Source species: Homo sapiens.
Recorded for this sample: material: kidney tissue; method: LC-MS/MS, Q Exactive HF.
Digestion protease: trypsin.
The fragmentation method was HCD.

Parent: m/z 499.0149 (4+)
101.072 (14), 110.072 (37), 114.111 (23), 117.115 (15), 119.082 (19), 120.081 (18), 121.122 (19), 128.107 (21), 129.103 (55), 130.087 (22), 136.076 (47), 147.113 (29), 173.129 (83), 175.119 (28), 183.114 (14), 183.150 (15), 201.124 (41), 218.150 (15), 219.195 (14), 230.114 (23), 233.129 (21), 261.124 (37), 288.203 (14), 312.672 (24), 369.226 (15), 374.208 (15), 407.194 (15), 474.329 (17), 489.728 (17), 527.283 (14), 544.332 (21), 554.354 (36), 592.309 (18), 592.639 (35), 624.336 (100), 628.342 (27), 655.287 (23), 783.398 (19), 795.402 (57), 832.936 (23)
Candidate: VTQVDGHSSKN[Deamidated]DIHTLLK - probable, 90%
Mods: deamidation on N11 | Precursor mass error: +1.4 ppm | Bonds covered: 5 of 17 | Source protein: Eukaryotic translation elongation factor 1 epsilon-1 (EEF1E1, O43324) | Residues: 79-96 | Residues whose order the peaks leave open: V1-T2, D5-H14, T15-L17
What each peak is:
173.129	a2+
129.103	y1-H2O+
201.124	b2+
110.072	imm H
147.113	y1+
832.936	y15++
130.087	y1-NH3+
783.398	y14++
474.329	y4+
101.072	imm Q
183.114	b2-H2O+